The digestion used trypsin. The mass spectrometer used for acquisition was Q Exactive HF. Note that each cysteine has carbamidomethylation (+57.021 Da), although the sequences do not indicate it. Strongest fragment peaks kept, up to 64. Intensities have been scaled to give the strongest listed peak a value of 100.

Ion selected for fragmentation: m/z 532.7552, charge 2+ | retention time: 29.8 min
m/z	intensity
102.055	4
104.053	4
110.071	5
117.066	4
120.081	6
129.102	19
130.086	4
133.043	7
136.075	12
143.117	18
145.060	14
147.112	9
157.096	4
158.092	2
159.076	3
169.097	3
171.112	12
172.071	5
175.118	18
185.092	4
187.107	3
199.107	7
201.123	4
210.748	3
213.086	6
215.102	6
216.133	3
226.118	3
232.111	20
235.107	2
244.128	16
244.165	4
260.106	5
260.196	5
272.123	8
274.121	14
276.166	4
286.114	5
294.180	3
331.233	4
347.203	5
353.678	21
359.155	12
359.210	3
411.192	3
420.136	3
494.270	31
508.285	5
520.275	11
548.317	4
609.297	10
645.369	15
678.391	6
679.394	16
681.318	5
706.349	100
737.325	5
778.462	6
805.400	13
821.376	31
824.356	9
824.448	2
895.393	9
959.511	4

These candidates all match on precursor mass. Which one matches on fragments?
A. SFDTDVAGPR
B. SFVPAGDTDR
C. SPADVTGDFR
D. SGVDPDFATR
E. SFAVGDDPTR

D: SGVDPDFATR. b and y ion matches: 2 for A, 2 for B, 2 for C, 12 for D and 3 for E.

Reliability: high, 99%
Labelled peaks: a2 = 117.07 | imm(F) = 120.08 | GV-28 internal = 129.10 | b2 = 145.06 | GV internal = 157.10 | y1-17 = 158.09 | y1 = 175.12 | DP-28 internal = 185.09 | VD-28 internal = 187.11 | DP internal = 213.09 | VD internal = 215.10 | a3 = 216.13 | b3-18 = 226.12 | b3 = 244.13 | GVD internal = 272.12 | y2 = 276.17 | y3 = 347.20 | y6^2 = 353.68 | b4 = 359.16 | y7^2 = 411.19 | y4 = 494.27 | y5 = 609.30 | y6 = 706.35 | y7 = 821.38
Likely also present: GLASGCPEFK (2+, m/z 533.26): y1 = 147.11 | b2 = 171.11 | y2 = 294.18 | y4 = 520.28 | y6 = 737.33 | y7 = 824.36 | y8 = 895.39